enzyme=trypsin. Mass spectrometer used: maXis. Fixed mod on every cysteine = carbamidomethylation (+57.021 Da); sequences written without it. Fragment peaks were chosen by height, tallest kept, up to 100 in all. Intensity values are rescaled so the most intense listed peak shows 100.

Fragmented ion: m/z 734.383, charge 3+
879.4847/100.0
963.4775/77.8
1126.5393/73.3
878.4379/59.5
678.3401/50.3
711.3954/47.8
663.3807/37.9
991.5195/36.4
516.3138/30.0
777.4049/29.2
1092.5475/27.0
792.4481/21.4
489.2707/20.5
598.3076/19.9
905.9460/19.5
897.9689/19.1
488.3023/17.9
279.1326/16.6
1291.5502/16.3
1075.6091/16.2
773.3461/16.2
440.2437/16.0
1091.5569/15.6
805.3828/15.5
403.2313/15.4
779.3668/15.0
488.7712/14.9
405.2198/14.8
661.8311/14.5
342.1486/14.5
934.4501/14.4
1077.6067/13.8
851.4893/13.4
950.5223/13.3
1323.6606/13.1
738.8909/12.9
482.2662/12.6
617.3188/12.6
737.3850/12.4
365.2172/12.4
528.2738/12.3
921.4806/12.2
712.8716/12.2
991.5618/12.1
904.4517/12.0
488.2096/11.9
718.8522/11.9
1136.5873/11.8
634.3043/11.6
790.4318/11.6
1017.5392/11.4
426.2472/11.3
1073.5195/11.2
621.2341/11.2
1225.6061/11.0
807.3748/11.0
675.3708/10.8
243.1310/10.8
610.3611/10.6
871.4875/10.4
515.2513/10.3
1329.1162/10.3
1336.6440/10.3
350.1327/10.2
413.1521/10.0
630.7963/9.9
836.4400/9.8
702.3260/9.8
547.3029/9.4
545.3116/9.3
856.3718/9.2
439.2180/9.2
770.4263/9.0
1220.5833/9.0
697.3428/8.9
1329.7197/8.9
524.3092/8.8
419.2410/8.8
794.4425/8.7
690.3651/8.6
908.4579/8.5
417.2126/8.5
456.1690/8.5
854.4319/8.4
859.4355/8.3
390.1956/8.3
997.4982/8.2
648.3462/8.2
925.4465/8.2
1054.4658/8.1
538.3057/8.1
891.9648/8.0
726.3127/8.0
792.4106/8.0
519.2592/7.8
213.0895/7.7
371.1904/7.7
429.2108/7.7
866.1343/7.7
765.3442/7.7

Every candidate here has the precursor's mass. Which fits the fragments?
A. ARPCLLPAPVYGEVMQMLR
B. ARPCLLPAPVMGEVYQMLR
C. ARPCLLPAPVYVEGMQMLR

Candidate A. Match counts for b and y ions: 19 for A, 15 for B and 16 for C.

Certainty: confident, 99%
Identified fragments:
mz,ion
879.4847,b8
963.4775,y8
1126.5393,y9
678.3401,y5
711.3954,b6
777.4049,y6
598.3076,b5
1075.6091,b10
440.2437,b8²⁺
488.7712,b9²⁺
661.8311,y11²⁺
851.4893,a8
365.2172,int(PAPV)
712.8716,b13²⁺
790.4318,b7-H2O
1225.6061,y10
350.1327,int(YGE)
547.3029,y4
697.3428,y12²⁺
419.2410,y3
417.2126,int(PVYG)
648.3462,b12²⁺
538.3057,b10²⁺
891.9648,b16²⁺